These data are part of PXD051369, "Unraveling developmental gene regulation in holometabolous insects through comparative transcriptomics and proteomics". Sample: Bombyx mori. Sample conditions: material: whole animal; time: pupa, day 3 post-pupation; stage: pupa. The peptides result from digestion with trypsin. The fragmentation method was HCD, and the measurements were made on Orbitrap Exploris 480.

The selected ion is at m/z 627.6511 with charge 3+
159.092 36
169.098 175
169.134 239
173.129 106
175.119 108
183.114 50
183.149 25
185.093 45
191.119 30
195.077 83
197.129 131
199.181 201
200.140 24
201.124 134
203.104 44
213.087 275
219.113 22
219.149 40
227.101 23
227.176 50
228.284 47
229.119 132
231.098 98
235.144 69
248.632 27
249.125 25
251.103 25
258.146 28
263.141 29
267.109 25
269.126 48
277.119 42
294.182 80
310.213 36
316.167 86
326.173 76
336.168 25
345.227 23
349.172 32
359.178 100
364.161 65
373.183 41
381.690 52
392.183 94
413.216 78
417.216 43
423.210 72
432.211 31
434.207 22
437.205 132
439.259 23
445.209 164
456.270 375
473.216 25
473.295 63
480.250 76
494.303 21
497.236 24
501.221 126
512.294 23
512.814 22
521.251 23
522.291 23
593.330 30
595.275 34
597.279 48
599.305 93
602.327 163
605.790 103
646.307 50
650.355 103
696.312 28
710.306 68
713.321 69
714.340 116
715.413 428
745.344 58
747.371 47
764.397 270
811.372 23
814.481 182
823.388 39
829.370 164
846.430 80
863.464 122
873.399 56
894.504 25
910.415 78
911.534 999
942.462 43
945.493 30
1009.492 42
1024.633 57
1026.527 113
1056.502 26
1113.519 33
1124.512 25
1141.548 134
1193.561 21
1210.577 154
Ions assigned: 413.216: y3; 714.340: y6; 829.370: y7; 942.462: y8; 1056.502: y9; 1113.519: y10; 1210.577: y11; 605.790: y11²⁺; 227.176: b2; 258.146: y2-H2O; 1193.561: y11-NH3; 597.279: y11-NH3²⁺; 199.181: a2
Peptide call: LLPAFEPGNLDDSVHEK 0.90
PTMs: none; Calculated monoisotopic mass: 1879.9316 Da; Mass error: -0.1 ppm; Bonds covered: 8 of 16; Taxon: Bombyx mori; Measured neutral mass: 1879.931 Da; Residues whose order the peaks leave open: P3-E6, D12-V14, H15-K17